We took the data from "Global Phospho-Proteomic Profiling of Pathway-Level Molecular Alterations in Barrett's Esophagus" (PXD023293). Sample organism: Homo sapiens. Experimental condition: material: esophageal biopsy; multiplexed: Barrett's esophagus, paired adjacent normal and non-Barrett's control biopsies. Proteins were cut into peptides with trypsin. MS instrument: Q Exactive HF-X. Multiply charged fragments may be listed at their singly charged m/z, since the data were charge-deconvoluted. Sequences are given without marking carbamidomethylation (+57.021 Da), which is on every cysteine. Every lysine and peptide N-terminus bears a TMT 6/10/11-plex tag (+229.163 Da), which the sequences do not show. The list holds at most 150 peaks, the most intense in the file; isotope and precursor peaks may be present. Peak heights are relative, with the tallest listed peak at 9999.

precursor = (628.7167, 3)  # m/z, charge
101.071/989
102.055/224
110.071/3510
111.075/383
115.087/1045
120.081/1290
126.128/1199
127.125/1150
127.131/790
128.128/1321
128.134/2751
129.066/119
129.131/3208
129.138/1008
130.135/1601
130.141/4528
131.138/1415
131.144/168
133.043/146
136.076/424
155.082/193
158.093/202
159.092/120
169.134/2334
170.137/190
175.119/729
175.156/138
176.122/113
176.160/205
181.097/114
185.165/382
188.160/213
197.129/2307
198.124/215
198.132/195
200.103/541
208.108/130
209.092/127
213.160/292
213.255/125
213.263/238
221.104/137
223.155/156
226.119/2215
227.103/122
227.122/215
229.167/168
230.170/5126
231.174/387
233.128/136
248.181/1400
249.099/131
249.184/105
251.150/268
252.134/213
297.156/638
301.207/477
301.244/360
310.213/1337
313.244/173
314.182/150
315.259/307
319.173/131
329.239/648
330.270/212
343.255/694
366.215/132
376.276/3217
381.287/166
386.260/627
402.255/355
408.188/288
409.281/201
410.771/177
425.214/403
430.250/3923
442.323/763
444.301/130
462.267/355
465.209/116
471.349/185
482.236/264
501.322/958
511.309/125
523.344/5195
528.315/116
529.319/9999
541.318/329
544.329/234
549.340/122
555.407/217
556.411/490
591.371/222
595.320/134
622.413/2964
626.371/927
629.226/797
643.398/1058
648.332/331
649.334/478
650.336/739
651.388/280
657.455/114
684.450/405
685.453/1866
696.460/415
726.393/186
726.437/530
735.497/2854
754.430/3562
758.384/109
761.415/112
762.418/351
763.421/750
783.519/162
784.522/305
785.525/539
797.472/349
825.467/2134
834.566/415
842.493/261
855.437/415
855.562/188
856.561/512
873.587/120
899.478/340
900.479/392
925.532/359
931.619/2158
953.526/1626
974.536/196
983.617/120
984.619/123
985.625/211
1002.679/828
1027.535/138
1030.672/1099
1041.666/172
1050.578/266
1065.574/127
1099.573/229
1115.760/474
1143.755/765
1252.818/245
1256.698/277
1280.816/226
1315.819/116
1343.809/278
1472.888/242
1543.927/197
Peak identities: 376.276 (y1 +K), 523.344 (y2 +F), 622.413 (y3 +V), 735.497 (y4 +L), 834.566 (y5 +V), 931.619 (y6 +P), 301.207 (b1 +A), 430.250 (b2 +E), 529.319 (b3 +V), 626.371 (b4 +P), 754.430 (b5 +Q), 825.467 (b6 +A), 953.526 (b7 +Q), 1050.578 (b8 +P), 511.309 (b3-H2O), 402.255 (a2), 501.322 (a3), 726.437 (a5), 797.472 (a6), 925.532 (a7), 169.134 (internal VP-CO), 185.165 (internal VL-CO), 197.129 (internal VP), 198.124 (internal PQ-CO), 200.103 (internal QA), 213.160 (internal VL), 226.119 (internal PQ), 297.156 (internal PQA), 310.213 (internal PVL), 409.281 (internal PVLV), 425.214 (internal PQAQ), 101.071 (imm Q), 102.055 (imm E), 120.081 (imm F), 230.170 (intact tag), 126.128 (reporter ion), 127.125 (reporter ion), 127.131 (reporter ion), 128.128 (reporter ion), 128.134 (reporter ion), 129.131 (reporter ion), 129.138 (reporter ion), 130.135 (reporter ion), 130.141 (reporter ion), 131.138 (reporter ion), 131.144 (reporter ion), 170.137 (internal VP-CO iso1), 198.132 (internal VP iso1), 227.122 (internal PQ iso1), 231.174 (intact tag iso1)
ID: AEVPQAQPVLVFK (99%)
Modifications: only the fixed ones; Formula: C83[13C]8H148N18[15N]2O22; Error: -0.2 ppm; Explained intensity: 69%; Bond coverage: 12 of 12; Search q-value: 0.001; Protein match: Aspartate aminotransferase, cytoplasmic (GOT1, P17174); Residues: 8-20; Organism: Homo sapiens